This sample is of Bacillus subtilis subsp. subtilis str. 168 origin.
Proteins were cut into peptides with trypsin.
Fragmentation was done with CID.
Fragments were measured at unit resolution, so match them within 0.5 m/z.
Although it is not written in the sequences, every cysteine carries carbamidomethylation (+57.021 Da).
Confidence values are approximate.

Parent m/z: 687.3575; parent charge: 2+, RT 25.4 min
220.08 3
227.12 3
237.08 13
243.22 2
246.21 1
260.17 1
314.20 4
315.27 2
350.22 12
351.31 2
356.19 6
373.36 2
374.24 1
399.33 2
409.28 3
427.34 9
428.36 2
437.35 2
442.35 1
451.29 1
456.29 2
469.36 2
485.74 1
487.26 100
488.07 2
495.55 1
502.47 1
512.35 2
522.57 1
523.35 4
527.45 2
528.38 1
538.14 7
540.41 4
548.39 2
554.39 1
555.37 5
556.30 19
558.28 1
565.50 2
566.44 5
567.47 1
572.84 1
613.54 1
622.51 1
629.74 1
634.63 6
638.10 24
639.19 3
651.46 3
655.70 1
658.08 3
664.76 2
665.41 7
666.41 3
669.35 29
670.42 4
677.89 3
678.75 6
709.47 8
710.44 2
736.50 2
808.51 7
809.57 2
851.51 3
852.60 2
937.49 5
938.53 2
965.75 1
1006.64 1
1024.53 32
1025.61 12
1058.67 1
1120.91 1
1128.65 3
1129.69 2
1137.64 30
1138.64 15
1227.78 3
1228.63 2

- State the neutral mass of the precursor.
  1372.700 Da, the result of (m/z minus 1.00728) times 2.

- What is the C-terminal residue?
  K, lysine.

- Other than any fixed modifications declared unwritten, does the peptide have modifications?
  No, nothing to report.

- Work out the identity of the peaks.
  523.35: y4, 709.47: y6 +AD, 808.51: y7 +V, 469.36: y8^2 +E, 1024.53: y9 +S, 1137.64: y10 +I, 638.10: y11^2 +H, 237.08: b2 +VH, 350.22: b3 +I, 566.44: b5 +SE, 665.41: b6 +V, 736.50: b7 +A, 851.51: b8 +D, 1128.65: b10 +NY, 1227.78: b11 +V, 548.39: b5-H2O, 351.31: b3 M+1, 567.47: b5 M+1, 666.41: b6 M+1, 710.44: y6 M+1, 809.57: y7 M+1, 852.60: b8 M+1, 1025.61: y9 M+1, 1129.69: b10 M+1, 1138.64: y10 M+1, 1228.63: b11 M+1

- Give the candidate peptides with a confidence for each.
  VHISEVADNYVK
Chance of being right: 99%

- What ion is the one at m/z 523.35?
  The identity of the m/z 523.35 peak is y4: the last 4 residues (NYVK), charge 1+.

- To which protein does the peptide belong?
  Uncharacterized protein YabR (yabR, P37560), residues 33 to 44.

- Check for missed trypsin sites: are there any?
  Missed cleavages: none.